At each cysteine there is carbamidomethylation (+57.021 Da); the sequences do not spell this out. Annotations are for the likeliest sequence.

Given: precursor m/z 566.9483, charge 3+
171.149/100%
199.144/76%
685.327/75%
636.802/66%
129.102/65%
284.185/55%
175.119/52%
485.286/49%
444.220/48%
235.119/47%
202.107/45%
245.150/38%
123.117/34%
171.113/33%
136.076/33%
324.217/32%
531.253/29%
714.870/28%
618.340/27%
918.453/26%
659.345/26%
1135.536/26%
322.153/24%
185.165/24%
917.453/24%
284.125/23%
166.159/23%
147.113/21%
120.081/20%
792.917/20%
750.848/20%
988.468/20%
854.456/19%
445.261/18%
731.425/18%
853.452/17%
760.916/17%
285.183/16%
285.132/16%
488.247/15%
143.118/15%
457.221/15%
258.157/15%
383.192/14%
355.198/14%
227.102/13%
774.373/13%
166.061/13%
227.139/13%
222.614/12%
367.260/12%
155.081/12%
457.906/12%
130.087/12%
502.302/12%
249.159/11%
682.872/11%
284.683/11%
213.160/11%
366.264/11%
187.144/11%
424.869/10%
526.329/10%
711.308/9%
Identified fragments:
171.149 a2
199.144 b2
685.327 y12++
636.802 y11++
175.119 y1
444.220 y4
531.253 y5
659.345 y6
1135.536 y10
120.081 imm(F)
750.848 y13++
988.468 y9
457.221 y12+++
774.373 y7
222.614 y4++
711.308 int PHFDVD
Best candidate: VVMPHFDVDKSPGDR
Confidence: 99%
Molecular formula: C74H115N21O23S; Taxon: Ectocarpus siliculosus; Measured neutral mass: 1697.823 Da; Residues whose order the peaks leave open: D7-V8, P12-D14

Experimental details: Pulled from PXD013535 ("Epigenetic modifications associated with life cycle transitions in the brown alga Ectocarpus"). The sample material stems from Ectocarpus siliculosus. Experimental condition: strain: Ec32; material: histones from isolated nuclei; extract: acid-extracted histones, SDS-PAGE gel band, protease digest. For digestion, trypsin was used. Precursors were fragmented using HCD; instrument: Q Exactive HF-X.